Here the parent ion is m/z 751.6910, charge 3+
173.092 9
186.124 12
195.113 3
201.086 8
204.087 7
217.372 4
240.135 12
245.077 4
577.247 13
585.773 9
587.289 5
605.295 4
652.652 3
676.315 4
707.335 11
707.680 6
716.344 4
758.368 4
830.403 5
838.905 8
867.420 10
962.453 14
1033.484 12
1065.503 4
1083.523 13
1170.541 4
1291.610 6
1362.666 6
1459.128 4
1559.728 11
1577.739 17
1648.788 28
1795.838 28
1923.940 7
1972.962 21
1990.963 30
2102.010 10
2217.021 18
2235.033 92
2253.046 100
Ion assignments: 173.092 -> a2; 186.124 -> internal GK; 201.086 -> b2; 245.077 -> y2-18; 577.247 -> y5; 585.773 -> y11^2; 587.289 -> b5-18; 605.295 -> b5; 676.315 -> y6; 716.344 -> b14-18^2; 830.403 -> b16-17^2; 838.905 -> b16^2; 867.420 -> b17^2; 962.453 -> y9; 1033.484 -> y10; 1065.503 -> b10-18; 1083.523 -> b10; 1170.541 -> y11; 1291.610 -> b12; 1362.666 -> b13; 1559.728 -> b15-18; 1577.739 -> b15; 1648.788 -> y16; 1795.838 -> y17; 1923.940 -> y18; 1972.962 -> b19-18; 1990.963 -> b19; 2102.010 -> b20-18; 2253.046 -> precursor
Call: EAEKFGQGVHHAASQVGKEED (confident, 99%)
PTMs: none; Molecular formula: C95H145N29O35; Calculated mass: 2252.0458 Da; Mass error: +2.4 ppm; Intensity explained: 71%; Cleavages seen: 12 of 20; From protein: Suprabasin (SBSN, Q6UWP8); Residues: 382-402; Protein's organism: Homo sapiens

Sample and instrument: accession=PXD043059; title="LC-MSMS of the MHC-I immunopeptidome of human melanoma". The material is from Homo sapiens. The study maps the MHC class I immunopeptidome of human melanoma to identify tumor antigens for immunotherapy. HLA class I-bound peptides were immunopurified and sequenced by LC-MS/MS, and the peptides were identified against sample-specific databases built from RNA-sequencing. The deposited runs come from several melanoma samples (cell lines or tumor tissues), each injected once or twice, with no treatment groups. The sample: extract: MHC class I immunoprecipitated peptides. The experiment did not involve protease digestion of the sample. The peptides were measured on orbitrap.